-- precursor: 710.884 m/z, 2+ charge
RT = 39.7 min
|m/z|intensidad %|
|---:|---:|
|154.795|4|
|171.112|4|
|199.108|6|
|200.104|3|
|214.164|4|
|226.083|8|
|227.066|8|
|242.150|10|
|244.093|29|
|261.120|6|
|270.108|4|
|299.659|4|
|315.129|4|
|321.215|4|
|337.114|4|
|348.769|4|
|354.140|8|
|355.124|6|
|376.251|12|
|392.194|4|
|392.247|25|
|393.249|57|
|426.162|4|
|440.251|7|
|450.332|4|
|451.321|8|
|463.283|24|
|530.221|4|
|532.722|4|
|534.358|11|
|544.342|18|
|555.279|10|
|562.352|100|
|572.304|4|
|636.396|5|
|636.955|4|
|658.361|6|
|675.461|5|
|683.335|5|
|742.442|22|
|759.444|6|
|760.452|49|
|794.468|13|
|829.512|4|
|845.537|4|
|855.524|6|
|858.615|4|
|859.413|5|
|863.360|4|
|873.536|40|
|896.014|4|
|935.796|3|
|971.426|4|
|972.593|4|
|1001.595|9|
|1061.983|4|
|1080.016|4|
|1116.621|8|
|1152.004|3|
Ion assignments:
| m/z | ion |
|---|---|
| 171.112 | int PT-CO |
| 199.108 | int PT |
| 200.104 | int QA |
| 242.150 | int IQ |
| 244.093 | int QD |
| 315.129 | int DQA |
| 376.251 | b1 |
| 440.251 | int PTIQ |
| 463.283 | b2 |
| 530.221 | y5-H2O |
| 534.358 | a3 |
| 544.342 | b3-H2O |
| 555.279 | int PTIQD |
| 562.352 | b3 |
| 683.335 | int PTIQDQ |
| 742.442 | b5-H2O |
| 760.452 | b5 |
| 845.537 | a6 |
| 855.524 | b6-H2O |
| 859.413 | y8 |
| 873.536 | b6 |
| 1001.595 | b7 |
| 1116.621 | b8 |
First choice: [TMTpro]-ASVPTIQDQAS (confidence 99%)
Mods: a TMTpro tag on the N-terminus
Elemental formula: C54[13C]7H102N14[15N]2O22
Share of listed intensity explained: 61%
Cleavages seen: 7 of 10
Protein match: Talin-1 (Tln1, P26039)
Species: Mus musculus
Neutral mass: 1419.753 Da
Order not shown by the fragments: P4-T5, Q9-S11

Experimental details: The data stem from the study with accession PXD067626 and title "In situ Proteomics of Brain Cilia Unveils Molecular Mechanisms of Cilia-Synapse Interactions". Species: Mus musculus. Recorded for this sample: extract: streptavidin-enriched biotinylated proteins; fraction: fraction 3. The proteins had been digested by trypsin. Fragmentation was done with HCD.